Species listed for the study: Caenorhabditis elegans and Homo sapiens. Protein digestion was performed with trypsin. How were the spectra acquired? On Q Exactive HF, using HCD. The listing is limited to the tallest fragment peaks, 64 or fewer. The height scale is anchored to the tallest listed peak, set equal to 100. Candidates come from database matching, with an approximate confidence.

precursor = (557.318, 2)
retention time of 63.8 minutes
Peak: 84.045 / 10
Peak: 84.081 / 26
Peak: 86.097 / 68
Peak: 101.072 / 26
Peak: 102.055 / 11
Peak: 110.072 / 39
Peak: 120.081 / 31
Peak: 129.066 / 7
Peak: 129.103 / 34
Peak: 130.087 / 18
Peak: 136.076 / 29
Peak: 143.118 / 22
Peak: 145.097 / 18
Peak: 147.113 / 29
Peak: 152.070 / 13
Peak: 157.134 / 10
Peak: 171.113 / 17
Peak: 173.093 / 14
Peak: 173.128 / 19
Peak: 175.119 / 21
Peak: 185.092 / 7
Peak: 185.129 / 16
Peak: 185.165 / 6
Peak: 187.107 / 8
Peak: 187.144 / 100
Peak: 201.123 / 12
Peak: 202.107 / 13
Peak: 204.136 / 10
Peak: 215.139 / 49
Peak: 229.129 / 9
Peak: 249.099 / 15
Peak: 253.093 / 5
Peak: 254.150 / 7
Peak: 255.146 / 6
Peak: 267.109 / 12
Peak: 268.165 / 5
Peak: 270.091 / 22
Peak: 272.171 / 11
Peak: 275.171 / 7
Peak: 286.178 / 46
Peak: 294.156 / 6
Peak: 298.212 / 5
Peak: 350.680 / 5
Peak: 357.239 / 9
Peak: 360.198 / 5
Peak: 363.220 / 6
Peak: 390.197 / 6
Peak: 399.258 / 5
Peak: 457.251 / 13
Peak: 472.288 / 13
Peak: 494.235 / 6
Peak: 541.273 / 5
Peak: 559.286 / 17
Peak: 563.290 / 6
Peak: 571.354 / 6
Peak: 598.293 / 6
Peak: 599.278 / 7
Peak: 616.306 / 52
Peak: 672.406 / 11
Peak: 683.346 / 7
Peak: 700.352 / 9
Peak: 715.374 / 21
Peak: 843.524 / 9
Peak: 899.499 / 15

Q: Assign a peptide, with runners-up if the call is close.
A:
  TIALVGPSGNGK [99%]

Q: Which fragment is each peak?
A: Imm-K-NH3 84.081, Imm-L/I 86.097, y(1)-H2O 129.103, y(1)-NH3 130.087, y(1) 147.113, internal IA-CO 157.134, internal PS 185.092, internal IA 185.129, y(2)-NH3 187.107, a(2) 187.144, y(2) 204.136, b(2) 215.139, internal VGP 254.150, b(3)-H2O 268.165, b(3) 286.178, internal IAL 298.212, b(4) 399.258, y(6)-H2O 541.273, y(6) 559.286, y(7)-H2O 598.293, y(7)-NH3 599.278, y(7) 616.306, y(8) 715.374, y(10) 899.499

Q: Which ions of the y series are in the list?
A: y1, y2, y6, y7, y8 and y10.

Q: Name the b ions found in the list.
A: b2, b3 and b4.